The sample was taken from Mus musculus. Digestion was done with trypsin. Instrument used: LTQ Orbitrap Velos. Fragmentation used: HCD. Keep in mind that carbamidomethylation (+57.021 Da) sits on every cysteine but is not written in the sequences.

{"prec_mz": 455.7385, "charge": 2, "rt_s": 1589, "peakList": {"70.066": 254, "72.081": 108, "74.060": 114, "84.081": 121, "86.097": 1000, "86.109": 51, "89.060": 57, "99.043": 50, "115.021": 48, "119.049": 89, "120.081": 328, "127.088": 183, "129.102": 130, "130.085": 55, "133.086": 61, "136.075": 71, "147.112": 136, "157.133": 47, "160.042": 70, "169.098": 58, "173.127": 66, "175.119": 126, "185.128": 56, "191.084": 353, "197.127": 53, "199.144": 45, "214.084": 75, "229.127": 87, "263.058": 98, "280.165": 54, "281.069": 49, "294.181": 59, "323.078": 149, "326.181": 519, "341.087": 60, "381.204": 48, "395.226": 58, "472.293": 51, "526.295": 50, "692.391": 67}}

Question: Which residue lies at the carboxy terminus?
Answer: The residue is lysine (K).

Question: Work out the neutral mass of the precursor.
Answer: 909.462 Da, obtained as 2 × (m/z − 1.00728).

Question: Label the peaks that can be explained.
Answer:
147.112  y1 +K
294.181  y2 +F
395.226  y3 +T
692.391  y6 +PSL
129.102  y1-18
130.085  y1-17
191.084  a2
169.098  internal AP
70.066  Imm-P
74.060  Imm-T
84.081  Imm-K-17
86.097  Imm-L/I
120.081  Imm-F

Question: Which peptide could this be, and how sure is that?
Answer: M[+15.9949]APSLTFK (prob. 0.98)

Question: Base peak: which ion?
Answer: The signal at m/z 86.097 corresponds to Imm-L/I, namely the immonium ion of leucine or isoleucine.